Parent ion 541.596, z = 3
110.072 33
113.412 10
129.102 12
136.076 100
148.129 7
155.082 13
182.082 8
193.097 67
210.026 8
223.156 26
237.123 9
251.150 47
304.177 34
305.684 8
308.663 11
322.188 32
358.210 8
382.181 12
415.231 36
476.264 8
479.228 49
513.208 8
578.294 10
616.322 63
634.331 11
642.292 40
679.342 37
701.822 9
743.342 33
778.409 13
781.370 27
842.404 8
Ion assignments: 110.072 [immonium H], 129.102 [y1-H2O], 136.076 [immonium Y], 155.082 [internal PG], 223.156 [a2], 251.150 [b2], 304.177 [b3-H2O], 308.663 [b7-H2O^2], 322.188 [b3], 358.210 [y4-CH4SO], 382.181 [b8-H2O^2], 415.231 [y5-CH4SO], 476.264 [b5], 479.228 [y5], 578.294 [y6-CH4SO], 616.322 [b7-H2O], 634.331 [b7], 642.292 [y6], 679.342 [y7-CH4SO], 743.342 [y7], 778.409 [y8-CH4SO], 781.370 [b8], 842.404 [y8]
Best match: HLAPGGTM(+15.99)VTYGGM(+15.99)AK - very strong
Modified residues: oxidation on M8 and oxidation on M14 | Molecular formula: C69H111N19O22S2 | Cleavages seen: 8 of 15 | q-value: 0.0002 | Protein's organism: Mus musculus | Observed mass: 1621.766 Da

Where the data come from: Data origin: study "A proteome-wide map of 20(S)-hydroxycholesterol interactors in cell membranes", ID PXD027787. The analysed material came from Mus musculus. Conditions of this sample: strain: NIH3T3; material: cell lysate; extract: biotinylated 20(S)-hydroxycholesterol probe pulldown. Digestion: trypsin. Precursors were fragmented using HCD.